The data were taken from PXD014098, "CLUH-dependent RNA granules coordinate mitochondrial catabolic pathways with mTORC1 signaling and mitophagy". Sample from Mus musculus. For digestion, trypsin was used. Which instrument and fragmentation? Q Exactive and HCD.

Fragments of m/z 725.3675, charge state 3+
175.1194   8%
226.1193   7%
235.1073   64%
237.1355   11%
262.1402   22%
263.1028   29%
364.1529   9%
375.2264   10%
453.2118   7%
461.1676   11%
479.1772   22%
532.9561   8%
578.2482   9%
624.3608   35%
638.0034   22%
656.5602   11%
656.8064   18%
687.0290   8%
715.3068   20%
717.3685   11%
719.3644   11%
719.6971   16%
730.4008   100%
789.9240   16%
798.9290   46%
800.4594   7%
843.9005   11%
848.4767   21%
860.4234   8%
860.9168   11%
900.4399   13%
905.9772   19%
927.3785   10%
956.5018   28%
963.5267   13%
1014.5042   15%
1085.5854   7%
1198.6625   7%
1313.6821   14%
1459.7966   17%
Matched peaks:
| m/z | ion |
|---|---|
| 235.1073 | a2 |
| 237.1355 | int VH |
| 262.1402 | y2 |
| 263.1028 | b2 |
| 364.1529 | b3 |
| 375.2264 | y3 |
| 453.2118 | int TDVH |
| 461.1676 | b4-H2O |
| 479.1772 | b4 |
| 578.2482 | b5 |
| 624.3608 | y11++ |
| 638.0034 | y17+++ |
| 687.0290 | y18+++ |
| 715.3068 | b6 |
| 719.3644 | parent-H2O+++ |
| 719.6971 | parent-NH3+++ |
| 730.4008 | y13++ |
| 789.9240 | y14-H2O++ |
| 798.9290 | y14++ |
| 843.9005 | b15++ |
| 900.4399 | b16++ |
| 905.9772 | y16++ |
| 927.3785 | b8 |
| 956.5018 | y17++ |
| 1014.5042 | b18++ |
| 1459.7966 | y13 |
Peptide call: N(deam)FTDVHPDYGARIQALLDK, probability 98%
PTMs: deamidation on N1; Chemical formula: C97H148N26O31; Error: +0.1 ppm; Share of listed intensity explained: 79%; Bonds covered: 11 of 18; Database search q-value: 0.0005; Residues the ladder does not order: P7-D8, Y9-A15